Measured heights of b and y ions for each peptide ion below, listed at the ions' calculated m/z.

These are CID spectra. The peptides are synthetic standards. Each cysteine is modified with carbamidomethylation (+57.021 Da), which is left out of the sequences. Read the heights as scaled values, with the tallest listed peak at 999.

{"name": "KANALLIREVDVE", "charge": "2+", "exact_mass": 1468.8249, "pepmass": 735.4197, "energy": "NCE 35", "mz": [247.129,314.182,385.219,440.790,498.303,505.311,554.846,590.267,611.388,612.359,635.854,661.893,671.372,724.472,746.368,859.452,880.573,972.536,1009.615,1085.620,1108.684,1156.657,1223.711,1270.700,1322.779,1341.737], "I": [10,20,30,10,70,50,190,20,70,999,10,789,80,50,120,160,40,190,30,110,50,40,40,60,10,80], "ion": ["y2","b3","b4","b8²⁺","b5","b9²⁺","b10²⁺","y5","b6","b11²⁺","y11²⁺","b12²⁺","y12²⁺","b7","y6","y7","b8","y8","b9","y9","b10","y10","b11","y11","b12","y12"]}

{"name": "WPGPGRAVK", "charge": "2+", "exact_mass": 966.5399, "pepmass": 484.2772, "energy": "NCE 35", "mz": [147.113,246.181,265.674,284.139,314.200,317.218,326.172,341.161,342.711,361.690,391.238,411.224,438.214,473.319,530.341,627.394,651.336,684.415,722.373,781.468,821.442], "I": [40,50,10,140,20,30,20,100,799,20,999,230,40,10,20,200,20,599,50,290,150], "ion": ["y1","y2","y5²⁺","b2","y6²⁺","y3","b6²⁺","b3","y7²⁺","b7²⁺","y8²⁺","b8²⁺","b4","y4","y5","y6","b6","y7","b7","y8","b8"]}

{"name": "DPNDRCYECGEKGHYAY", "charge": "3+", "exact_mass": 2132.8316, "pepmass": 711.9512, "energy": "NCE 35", "mz": [253.118,416.182,442.157,461.180,525.701,542.729,553.241,598.258,605.716,607.251,610.262,634.227,688.782,698.748,738.357,846.848,859.836,904.362,921.352,924.421,941.368,961.383,976.886,1050.395,1084.452], "I": [176,118,118,176,470,352,59,176,411,176,118,176,118,118,59,294,999,235,118,176,881,118,352,294,118], "ion": ["y2","y3","b4","b7²⁺","b8²⁺","y9²⁺","y4","b5","b9²⁺","y10²⁺","y5","b10²⁺","y11²⁺","b11²⁺","y6","y13²⁺","b14²⁺","y14²⁺","b7","y8","b15²⁺","y15²⁺","b16²⁺","b8","y9"]}

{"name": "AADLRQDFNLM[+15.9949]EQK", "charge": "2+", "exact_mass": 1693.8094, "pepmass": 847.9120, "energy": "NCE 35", "mz": [258.108,275.171,404.214,527.294,551.249,572.791,646.309,655.352,664.333,710.830,719.361,770.379,774.859,776.875,778.376,917.448,925.445,1031.490,1040.472,1144.575,1168.530,1291.610,1420.653,1548.711], "I": [53,53,26,53,79,26,26,53,53,79,999,394,53,26,53,105,237,131,26,184,26,131,158,53], "ion": ["b3","y2","y3","b5","y4","b10²⁺","b11²⁺","b6","y5","b12²⁺","y11²⁺","b7","b13²⁺","y12²⁺","y6","b8","y7","b9","y8","b10","y9","b11","b12","b13"]}

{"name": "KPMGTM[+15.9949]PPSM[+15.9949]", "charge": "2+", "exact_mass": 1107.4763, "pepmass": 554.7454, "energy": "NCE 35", "mz": [166.053,226.155,253.085,350.138,357.195,380.180,414.217,428.706,447.191,472.222,515.265,594.226,662.300,695.274,752.295,759.353,856.406,883.336,943.438], "I": [50,90,20,100,50,20,20,110,999,70,100,60,789,30,60,70,20,90,190], "ion": ["y1","b2","y2","y3","b3","b7²⁺","b4","b8²⁺","y4","b9²⁺","b5","y5","b6","y6","y7","b7","b8","y8","b9"]}

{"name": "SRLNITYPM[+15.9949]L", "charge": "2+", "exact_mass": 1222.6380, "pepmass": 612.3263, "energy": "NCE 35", "mz": [279.137,376.190,471.267,473.261,539.253,546.779,584.352,640.301,685.399,753.385,848.462,980.512], "I": [30,959,20,20,190,220,200,80,180,10,999,10], "ion": ["y2","y3","b4","b8²⁺","y4","b9²⁺","b5","y5","b6","y6","b7","y8"]}

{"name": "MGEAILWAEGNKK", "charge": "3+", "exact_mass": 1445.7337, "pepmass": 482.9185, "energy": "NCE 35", "mz": [189.069,473.261,529.803,565.322,575.315,629.843,646.352,658.354], "I": [10,20,30,50,10,150,20,999], "ion": ["b2","y8²⁺","y9²⁺","y10²⁺","y5","y11²⁺","y6","y12²⁺"]}

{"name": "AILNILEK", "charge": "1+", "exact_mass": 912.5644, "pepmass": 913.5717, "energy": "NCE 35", "mz": [276.155,298.213,389.239,412.255,502.324,525.340,616.366,638.424,729.451,767.466,842.535], "I": [30,90,330,559,220,999,490,340,679,470,40], "ion": ["y2","b3","y3","b4","y4","b5","y5","b6","y6","b7","y7"]}

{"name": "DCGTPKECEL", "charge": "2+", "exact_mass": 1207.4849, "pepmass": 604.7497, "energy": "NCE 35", "mz": [261.145,276.065,333.086,388.186,394.666,421.175,434.134,467.221,474.681,531.187,539.202,547.236,659.282,678.313,775.365,788.324,876.413,933.435,948.355,1077.398], "I": [38,114,38,76,13,38,341,25,76,202,683,291,25,38,999,63,76,303,126,76], "ion": ["y2","b2","b3","y6²⁺","b7²⁺","y3","b4","y8²⁺","b8²⁺","b5","b9²⁺","y9²⁺","b6","y5","y6","b7","y7","y8","b8","b9"]}

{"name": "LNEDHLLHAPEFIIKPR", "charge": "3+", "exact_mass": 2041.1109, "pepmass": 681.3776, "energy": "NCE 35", "mz": [228.134,272.172,313.721,357.177,387.255,400.267,418.219,451.777,472.204,486.749,500.303,513.351,522.267,535.821,570.793,604.351,609.263,626.435,635.315,660.893,708.849,717.435,722.347,765.391,773.503,785.964,821.933,835.431,843.478,885.981,907.999,934.507,965.021,972.490,999.599,1043.527,1070.636,1269.622,1320.779,1416.691], "I": [52,103,155,52,86,121,34,86,293,999,603,413,293,241,52,258,224,396,362,655,344,224,241,310,344,190,258,224,310,121,344,241,52,224,362,379,34,52,34,17], "ion": ["b2","y2","y5²⁺","b3","y6²⁺","y3","b7²⁺","y7²⁺","b4","b8²⁺","y8²⁺","y4","b9²⁺","y9²⁺","b10²⁺","y10²⁺","b5","y5","b11²⁺","y11²⁺","b12²⁺","y12²⁺","b6","b13²⁺","y6","y13²⁺","b14²⁺","b7","y14²⁺","b15²⁺","y15²⁺","b16²⁺","y16²⁺","b8","y8","b9","y9","b11","y11","b12"]}

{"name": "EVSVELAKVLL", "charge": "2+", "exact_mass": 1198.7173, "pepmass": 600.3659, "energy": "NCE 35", "mz": [229.118,245.186,316.150,344.254,415.219,428.742,442.794,472.349,478.277,486.310,534.819,535.845,543.386,544.261,656.471,657.345,728.383,785.513,856.477,884.582,955.546,971.614,1068.630], "I": [20,160,60,50,20,50,20,210,220,30,999,80,490,140,140,80,150,180,90,40,539,90,190], "ion": ["b2","y2","b3","y3","b4","b8²⁺","y8²⁺","y4","b9²⁺","y9²⁺","b10²⁺","y10²⁺","y5","b5","y6","b6","b7","y7","b8","y8","b9","y9","b10"]}

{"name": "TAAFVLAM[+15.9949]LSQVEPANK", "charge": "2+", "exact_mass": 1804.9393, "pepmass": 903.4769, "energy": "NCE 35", "mz": [261.156,332.193,429.246,490.266,558.288,603.350,657.357,658.848,674.387,781.916,785.415,821.423,872.447,934.507,985.531,1021.539,1132.567,1149.597,1203.604,1248.666,1316.688,1377.708,1415.756,1474.761,1545.798,1659.841], "I": [30,40,989,30,400,30,250,70,50,10,120,60,260,140,70,80,150,170,110,609,80,999,20,10,40,40], "ion": ["y2","y3","y4","b5","y5","b6","y6","y12²⁺","b7","y14²⁺","y7","b8","y8","b9","y9","b10","y10","b11","y11","b12","y12","b13","y13","b14","b15","b16"]}

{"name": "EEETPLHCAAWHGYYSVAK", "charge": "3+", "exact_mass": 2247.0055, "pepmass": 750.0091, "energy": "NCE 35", "mz": [259.092,388.135,404.250,462.732,489.183,555.772,567.314,569.745,586.235,591.291,626.809,662.785,699.320,706.824,730.377,731.314,775.354,787.398,831.896,836.378,841.357,880.422,922.888,924.457,930.946,995.467,996.409,1015.939,1051.457,1110.537,1138.483,1324.563], "I": [10,10,20,140,120,60,30,20,20,40,50,10,30,220,50,120,240,280,70,90,20,999,40,110,210,170,60,30,120,20,20,20], "ion": ["b2","b3","y4","y8²⁺","b4","y9²⁺","y5","b10²⁺","b5","y10²⁺","y11²⁺","b11²⁺","b6","y12²⁺","y6","b12²⁺","y13²⁺","y7","y14²⁺","b7","b14²⁺","y15²⁺","b15²⁺","y8","y16²⁺","y17²⁺","b8","b17²⁺","b18²⁺","y9","b10","b11"]}